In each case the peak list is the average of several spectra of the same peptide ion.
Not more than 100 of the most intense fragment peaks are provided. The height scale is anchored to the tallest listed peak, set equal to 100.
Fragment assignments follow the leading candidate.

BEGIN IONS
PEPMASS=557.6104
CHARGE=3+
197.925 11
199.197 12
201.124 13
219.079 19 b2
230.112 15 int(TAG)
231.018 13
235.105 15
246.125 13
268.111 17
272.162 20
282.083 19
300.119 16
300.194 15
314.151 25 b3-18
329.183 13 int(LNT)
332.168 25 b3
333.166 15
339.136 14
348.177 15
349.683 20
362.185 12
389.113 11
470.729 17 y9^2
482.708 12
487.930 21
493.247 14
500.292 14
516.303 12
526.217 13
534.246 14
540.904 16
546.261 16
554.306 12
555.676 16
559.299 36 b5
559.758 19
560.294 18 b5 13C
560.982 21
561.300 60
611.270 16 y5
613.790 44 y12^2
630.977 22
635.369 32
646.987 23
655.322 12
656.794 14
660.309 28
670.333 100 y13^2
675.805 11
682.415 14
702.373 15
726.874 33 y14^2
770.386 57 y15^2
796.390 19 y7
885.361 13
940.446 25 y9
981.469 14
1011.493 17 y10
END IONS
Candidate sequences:
  MSILNTAGSGKFSSDR (99%)
Intensity explained: 40% | Bonds covered: 9 of 15

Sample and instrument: The sample comes from Zea mays. Fragmented using CID.